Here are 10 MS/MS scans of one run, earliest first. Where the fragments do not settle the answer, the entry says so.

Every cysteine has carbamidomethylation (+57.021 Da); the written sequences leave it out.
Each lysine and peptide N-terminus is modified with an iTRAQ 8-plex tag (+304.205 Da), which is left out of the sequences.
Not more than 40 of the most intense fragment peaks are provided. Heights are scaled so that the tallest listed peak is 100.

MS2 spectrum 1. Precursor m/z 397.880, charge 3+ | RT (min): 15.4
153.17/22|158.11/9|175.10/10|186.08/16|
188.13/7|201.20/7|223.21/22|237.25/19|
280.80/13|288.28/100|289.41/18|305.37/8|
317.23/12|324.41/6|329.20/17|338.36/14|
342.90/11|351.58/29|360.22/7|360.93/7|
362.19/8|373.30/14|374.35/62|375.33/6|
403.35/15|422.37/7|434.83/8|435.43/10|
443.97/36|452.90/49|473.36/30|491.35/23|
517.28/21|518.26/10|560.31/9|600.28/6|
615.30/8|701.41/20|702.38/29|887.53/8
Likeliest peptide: S[-18.0106]VSDNDIR
Reliability: tentative
Next best: SVS[-18.0106]DNDIR (speculative); SVSD[-18.0106]NDIR (speculative)
Localization is not certain.
Annotated peaks (best match): 175.10 y1, 288.28 y2, 403.35 y3, 517.28 y4, 360.22 y6++, 374.35 b1, 473.36 b2, 560.31 b3, 338.36 b4++, 452.90 b6++, 158.11 y1-NH3, 615.30 y5-NH3, 702.38 y6-NH3, 329.20 b4-H2O++, 443.97 b6-H2O++, 375.33 b1 13C, 518.26 y4 13C

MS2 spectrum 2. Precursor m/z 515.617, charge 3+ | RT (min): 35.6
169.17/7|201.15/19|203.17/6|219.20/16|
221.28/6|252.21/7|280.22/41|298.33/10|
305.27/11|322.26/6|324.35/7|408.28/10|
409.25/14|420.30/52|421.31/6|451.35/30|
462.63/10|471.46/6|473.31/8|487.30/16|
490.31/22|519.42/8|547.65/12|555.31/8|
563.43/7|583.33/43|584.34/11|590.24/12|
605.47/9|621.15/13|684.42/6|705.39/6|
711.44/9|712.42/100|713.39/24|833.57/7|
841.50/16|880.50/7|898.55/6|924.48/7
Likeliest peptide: DYEET[-18.0106]IGK
Reliability: good
Annotated peaks: 451.35 y1, 833.57 y5, 563.43 y7++, 420.30 b1, 583.33 b2, 712.42 b3, 841.50 b4, 924.48 b5, 462.63 b5++, 519.42 b6++, 547.65 b7++, 490.31 y2-H2O, 408.28 y5-H2O++, 555.31 a2, 684.42 a3, 584.34 b2 13C, 713.39 b3 13C

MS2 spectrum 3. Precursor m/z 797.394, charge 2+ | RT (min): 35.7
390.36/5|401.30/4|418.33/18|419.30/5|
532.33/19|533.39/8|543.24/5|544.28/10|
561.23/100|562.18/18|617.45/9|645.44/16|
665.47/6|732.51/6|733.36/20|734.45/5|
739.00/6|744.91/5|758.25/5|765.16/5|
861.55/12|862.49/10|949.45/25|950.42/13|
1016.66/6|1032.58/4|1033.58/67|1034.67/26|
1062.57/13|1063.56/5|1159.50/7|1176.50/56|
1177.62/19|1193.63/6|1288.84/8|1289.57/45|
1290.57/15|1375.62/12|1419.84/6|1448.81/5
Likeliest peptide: INISEGN[+0.9840]CPER
Reliability: firm
Annotated peaks: 401.30 y3, 561.23 y4, 733.36 y6, 949.45 y8, 1062.57 y9, 1176.50 y10, 418.33 b1, 532.33 b2, 645.44 b3, 732.51 b4, 861.55 b5, 1033.58 b7, 1193.63 b8, 1419.84 b10, 543.24 y4-H2O, 544.28 y4-NH3, 1159.50 y10-NH3, 1016.66 b7-NH3, 390.36 a1, 617.45 a3, 419.30 b1 13C, 533.39 b2 13C, 562.18 y4 13C, 734.45 y6 13C, 950.42 y8 13C, 1034.67 b7 13C, 1063.56 y9 13C, 1177.62 y10 13C

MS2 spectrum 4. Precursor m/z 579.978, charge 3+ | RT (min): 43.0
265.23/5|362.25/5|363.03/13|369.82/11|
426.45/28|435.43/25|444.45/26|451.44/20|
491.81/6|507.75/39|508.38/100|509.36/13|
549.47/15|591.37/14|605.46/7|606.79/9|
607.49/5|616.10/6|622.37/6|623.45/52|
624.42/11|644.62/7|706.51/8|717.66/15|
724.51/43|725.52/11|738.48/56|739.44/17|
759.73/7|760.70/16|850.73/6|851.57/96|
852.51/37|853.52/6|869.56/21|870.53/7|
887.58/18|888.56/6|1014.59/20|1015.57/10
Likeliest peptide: GDNFLYTN[+0.9840]GK
Reliability: firm
Annotated peaks: 451.44 y1, 508.38 y2, 623.45 y3, 724.51 y4, 363.03 y4++, 887.58 y5, 444.45 y5++, 362.25 b1, 591.37 b3, 738.48 b4, 369.82 b4++, 851.57 b5, 426.45 b5++, 1014.59 b6, 507.75 b6++, 616.10 b8++, 644.62 b9++, 605.46 y3-H2O, 706.51 y4-H2O, 869.56 y5-H2O, 435.43 y5-H2O++, 491.81 y6-H2O++, 622.37 y8-H2O++, 549.47 b7-H2O++, 606.79 b8-H2O++, 509.36 y2 13C, 624.42 y3 13C, 725.52 y4 13C, 739.44 b4 13C, 852.51 b5 13C, 888.56 y5 13C, 1015.57 b6 13C

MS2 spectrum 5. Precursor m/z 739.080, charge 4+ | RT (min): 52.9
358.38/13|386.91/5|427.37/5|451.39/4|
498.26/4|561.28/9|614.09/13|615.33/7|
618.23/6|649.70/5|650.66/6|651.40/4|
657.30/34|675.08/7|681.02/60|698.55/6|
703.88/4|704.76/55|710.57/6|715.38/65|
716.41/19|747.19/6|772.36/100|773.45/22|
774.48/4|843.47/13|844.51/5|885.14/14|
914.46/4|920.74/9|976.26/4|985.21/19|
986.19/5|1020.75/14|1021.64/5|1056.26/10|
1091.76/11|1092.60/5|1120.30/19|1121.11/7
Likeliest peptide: RFSFCFS[+79.9663]PEPEAEAAAGPGPCER
Reliability: fair
Next best: RFS[+79.9663]FCFSPEPEAEAAAGPGPCER (speculative)
Localization is not certain.
Annotated peaks (best match): 561.28 y4, 618.23 y5, 715.38 y6, 358.38 y6++, 772.36 y7, 386.91 y7++, 843.47 y8, 914.46 y9, 885.14 b11++, 920.74 b12++, 985.21 b13++, 1020.75 b14++, 1091.76 b16++, 1120.30 b17++, 657.30 y13++ or b13+++, 1056.26 b15++ or y19++, 716.41 y6 13C, 773.45 y7 13C, 844.51 y8 13C

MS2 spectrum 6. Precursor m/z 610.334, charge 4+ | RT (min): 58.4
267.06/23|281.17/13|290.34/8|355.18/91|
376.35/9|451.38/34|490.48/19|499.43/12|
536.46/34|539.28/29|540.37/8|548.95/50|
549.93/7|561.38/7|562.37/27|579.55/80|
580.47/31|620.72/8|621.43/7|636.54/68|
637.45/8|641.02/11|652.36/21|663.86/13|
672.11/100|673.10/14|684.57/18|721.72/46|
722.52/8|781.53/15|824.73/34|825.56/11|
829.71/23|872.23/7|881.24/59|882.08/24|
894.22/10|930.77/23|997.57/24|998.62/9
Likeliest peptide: AYLESEVAISEELVQK and a sodium ion in place of a proton (+21.982 Da), position not fixed by the fragments
Reliability: good
Annotated peaks: 451.38 y1, 579.55 y2, 290.34 y2++, 536.46 y6++, 636.54 y8++, 672.11 y9++, 721.72 y10++, 829.71 y12++, 894.22 y13++, 376.35 b1, 539.28 b2, 652.36 b3, 781.53 b4, 997.57 b6, 499.43 b6++, 548.95 b7++, 641.02 b9++, 684.57 b10++, 824.73 b12++, 881.24 b13++, 930.77 b14++, 561.38 y2-H2O, 562.37 y2-NH3, 872.23 b13-H2O++, 540.37 b2 13C, 580.47 y2 13C, 998.62 b6 13C

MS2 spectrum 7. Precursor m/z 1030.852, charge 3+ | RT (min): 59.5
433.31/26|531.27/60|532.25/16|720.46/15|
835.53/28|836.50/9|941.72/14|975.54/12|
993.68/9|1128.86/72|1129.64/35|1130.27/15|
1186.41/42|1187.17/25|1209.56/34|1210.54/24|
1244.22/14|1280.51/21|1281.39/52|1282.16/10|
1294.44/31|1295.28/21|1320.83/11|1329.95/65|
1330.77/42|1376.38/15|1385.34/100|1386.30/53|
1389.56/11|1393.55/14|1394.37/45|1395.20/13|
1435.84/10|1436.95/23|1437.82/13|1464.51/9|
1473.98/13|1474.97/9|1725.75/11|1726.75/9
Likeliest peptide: QATDDASLLIVNRYW[+31.9898]SQFDENIR
Reliability: speculative
Annotated peaks: 531.27 y4, 1389.56 y10, 1128.86 y18++, 1186.41 y19++, 1294.44 y21++, 1329.95 y22++, 433.31 b1, 720.46 b4, 835.53 b5, 1280.51 b19++, 1209.56 y9-NH3, 1320.83 y22-H2O++, 975.54 b7-H2O, 532.25 y4 13C, 836.50 b5 13C, 1210.54 y9-NH3 13C

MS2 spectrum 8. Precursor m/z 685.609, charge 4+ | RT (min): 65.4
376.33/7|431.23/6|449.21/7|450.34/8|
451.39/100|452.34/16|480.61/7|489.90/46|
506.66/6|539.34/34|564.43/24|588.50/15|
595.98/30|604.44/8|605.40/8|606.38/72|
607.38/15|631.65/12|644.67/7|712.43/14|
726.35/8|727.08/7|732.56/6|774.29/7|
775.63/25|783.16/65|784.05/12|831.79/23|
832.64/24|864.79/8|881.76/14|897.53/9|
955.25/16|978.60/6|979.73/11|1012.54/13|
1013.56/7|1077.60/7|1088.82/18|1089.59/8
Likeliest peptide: ATEPQM[+15.9949]VLFNLYDDW[+31.9898]LK
Reliability: fair
Next best: ATEP[+15.9949]QMVLFNLYDDW[+31.9898]LK (speculative)
Localization is not certain.
Annotated peaks (best match): 451.39 y1, 564.43 y2, 897.53 y4, 1012.54 y5, 775.63 y9++, 831.79 y10++, 881.76 y11++, 955.25 y12++, 376.33 b1, 606.38 b3, 978.60 b6, 489.90 b6++, 1077.60 b7, 539.34 b7++, 595.98 b8++, 726.35 b10++, 783.16 b11++, 864.79 b12++, 979.73 b14++, 1088.82 b15++, 452.34 y1 13C, 607.38 b3 13C, 1013.56 y5 13C

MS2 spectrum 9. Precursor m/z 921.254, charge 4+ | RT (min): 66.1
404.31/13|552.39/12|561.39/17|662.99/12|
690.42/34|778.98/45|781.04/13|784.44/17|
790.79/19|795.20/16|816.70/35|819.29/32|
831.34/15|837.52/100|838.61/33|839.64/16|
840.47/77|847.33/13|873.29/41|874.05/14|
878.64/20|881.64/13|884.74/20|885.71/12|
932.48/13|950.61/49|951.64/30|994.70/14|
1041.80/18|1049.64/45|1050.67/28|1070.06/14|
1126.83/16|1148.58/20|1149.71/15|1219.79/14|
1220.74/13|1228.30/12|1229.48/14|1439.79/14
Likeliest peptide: VKEDEDDKTVM[+31.9898]DLAVVLFETATLR
Reliability: speculative
Annotated peaks: 561.39 y5, 690.42 y6, 837.52 y7, 950.61 y8, 1049.64 y9, 1148.58 y10, 1219.79 y11, 404.31 b1, 662.99 b6++, 1439.79 b7, 784.44 b12+++, 878.64 b15+++, 932.48 y8-H2O, 1228.30 y19-H2O++, 838.61 y7 13C, 951.64 y8 13C, 1050.67 y9 13C, 1149.71 y10 13C

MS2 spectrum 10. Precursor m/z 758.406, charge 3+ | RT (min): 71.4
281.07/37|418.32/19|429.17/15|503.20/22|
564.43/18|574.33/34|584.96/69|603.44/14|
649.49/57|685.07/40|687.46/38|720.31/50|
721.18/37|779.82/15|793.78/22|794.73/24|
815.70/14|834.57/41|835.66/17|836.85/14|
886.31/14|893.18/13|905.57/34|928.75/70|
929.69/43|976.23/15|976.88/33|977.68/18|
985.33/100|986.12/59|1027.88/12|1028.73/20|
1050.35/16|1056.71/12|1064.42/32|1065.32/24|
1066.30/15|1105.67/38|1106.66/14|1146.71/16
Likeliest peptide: IANLVSEDEAAFLASLQR with a sodium ion in place of a proton (+21.982 Da) (unlocalised)
Reliability: good
Annotated peaks: 503.20 y4, 574.33 y5, 687.46 y6, 834.57 y7, 905.57 y8, 1105.67 y10, 779.82 y14++, 893.18 y16++, 928.75 y17++, 418.32 b1, 603.44 b3, 815.70 b5, 649.49 b9++, 685.07 b10++, 720.31 b11++, 793.78 b12++, 886.31 b14++, 1050.35 b17++, 835.66 y7 13C, 1106.66 y10 13C

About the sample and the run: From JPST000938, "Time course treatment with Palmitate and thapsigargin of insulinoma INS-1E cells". Biological source: Rattus rattus. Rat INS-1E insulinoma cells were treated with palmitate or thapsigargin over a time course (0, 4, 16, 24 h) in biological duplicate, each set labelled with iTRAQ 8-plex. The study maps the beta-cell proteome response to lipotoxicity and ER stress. Sample conditions: material: INS-1E insulinoma cells; strain: INS-1E. The proteins were cleaved with trypsin. Precursors were fragmented using CID; instrument: LTQ Orbitrap Velos. MS2 resolution: low (0.5 m/z tolerance).